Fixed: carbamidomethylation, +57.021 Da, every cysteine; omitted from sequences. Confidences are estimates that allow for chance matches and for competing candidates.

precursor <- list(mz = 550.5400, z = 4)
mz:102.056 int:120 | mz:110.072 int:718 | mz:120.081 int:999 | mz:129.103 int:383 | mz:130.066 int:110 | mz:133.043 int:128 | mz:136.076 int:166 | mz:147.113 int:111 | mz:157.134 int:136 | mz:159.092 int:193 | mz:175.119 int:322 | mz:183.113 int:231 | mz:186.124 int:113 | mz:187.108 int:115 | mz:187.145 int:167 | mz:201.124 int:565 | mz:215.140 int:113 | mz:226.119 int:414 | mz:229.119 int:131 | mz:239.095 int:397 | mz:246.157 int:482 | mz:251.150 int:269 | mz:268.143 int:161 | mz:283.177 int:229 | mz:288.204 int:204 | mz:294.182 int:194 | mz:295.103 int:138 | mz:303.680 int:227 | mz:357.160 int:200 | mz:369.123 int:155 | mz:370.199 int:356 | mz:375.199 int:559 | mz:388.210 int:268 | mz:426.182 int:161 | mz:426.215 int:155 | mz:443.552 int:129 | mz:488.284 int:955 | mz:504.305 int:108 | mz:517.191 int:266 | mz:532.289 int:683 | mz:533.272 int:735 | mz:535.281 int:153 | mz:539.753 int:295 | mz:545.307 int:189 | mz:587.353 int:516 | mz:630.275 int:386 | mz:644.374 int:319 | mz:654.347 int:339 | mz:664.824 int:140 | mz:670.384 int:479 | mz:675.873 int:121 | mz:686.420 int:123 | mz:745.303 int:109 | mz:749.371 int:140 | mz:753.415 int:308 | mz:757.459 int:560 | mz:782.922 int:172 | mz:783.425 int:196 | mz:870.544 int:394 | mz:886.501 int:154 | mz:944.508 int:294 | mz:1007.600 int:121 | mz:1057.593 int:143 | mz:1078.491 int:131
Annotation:
102.056	imm(E)
110.072	imm(H)
120.081	imm(F)
175.119	y1
251.150	b2
268.143	b4^2+
288.204	y2
370.199	b3-H2O
388.210	b3
443.552	b11^3+
504.305	y8^2+
535.281	b4
539.753	b9^2+
545.307	y4
644.374	y5
664.824	b11^2+
675.873	y11^2+
749.371	b6
757.459	y6
782.922	y13^2+
783.425	y13^2+ isotope
870.544	y7
1007.600	y8
1078.491	b9
Peptide call: HLHFVDVDDLHIIVQELR with an M+1 precursor (90%)
Modified residues: none
Chemical formula: C100H156N28O28
Theoretical neutral mass: 2197.1644 Da
Share of listed intensity explained: 36%
Likely also present: EVPQMCIPGKIEEVVLEAR (4+, m/z 550.04): b2 229.119, y2 246.157, y3 375.199, y4 488.284, y5 587.353, y6 686.420, b6 745.303, y8 944.508, y9 1057.593

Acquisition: Organism: Homo sapiens. Enzymatic digestion was performed using trypsin. Fragmentation technique: HCD.